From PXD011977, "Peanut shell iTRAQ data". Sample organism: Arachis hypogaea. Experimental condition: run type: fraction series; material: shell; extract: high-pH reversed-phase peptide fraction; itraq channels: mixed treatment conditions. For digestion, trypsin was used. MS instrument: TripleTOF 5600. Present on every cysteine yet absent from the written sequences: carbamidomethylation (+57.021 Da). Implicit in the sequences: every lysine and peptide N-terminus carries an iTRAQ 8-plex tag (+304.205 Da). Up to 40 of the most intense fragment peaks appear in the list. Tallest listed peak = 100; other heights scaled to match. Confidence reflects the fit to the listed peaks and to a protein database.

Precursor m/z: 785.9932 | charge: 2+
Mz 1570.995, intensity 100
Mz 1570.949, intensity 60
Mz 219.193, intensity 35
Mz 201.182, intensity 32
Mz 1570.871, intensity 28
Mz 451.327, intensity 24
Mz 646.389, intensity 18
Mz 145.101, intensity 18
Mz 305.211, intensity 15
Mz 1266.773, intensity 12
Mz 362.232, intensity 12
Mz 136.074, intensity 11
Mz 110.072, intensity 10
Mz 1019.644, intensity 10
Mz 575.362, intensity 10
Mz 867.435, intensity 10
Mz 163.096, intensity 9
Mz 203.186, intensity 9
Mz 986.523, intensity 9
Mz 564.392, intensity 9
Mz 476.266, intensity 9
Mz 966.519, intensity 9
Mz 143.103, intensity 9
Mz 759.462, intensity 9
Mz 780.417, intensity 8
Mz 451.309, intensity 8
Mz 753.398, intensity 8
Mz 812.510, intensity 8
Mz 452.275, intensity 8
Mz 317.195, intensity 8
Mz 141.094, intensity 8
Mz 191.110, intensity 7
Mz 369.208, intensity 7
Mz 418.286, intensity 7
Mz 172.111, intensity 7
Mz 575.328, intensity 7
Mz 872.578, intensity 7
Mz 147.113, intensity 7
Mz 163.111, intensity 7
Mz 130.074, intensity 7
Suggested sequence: GNVALIFTK
Match confidence: 90%
Alternative assignments: nothing close
PTMs: only the fixed ones
Molecular formula: C59[13C]14H123N17[15N]2O18
Precursor mass error: +0.9 ppm
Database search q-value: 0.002
Stretches of unproven order: N2-A4, I6-K9
Assignments:
812.510	y4
362.232	b1
646.389	b4
759.462	b5
305.211	intact tag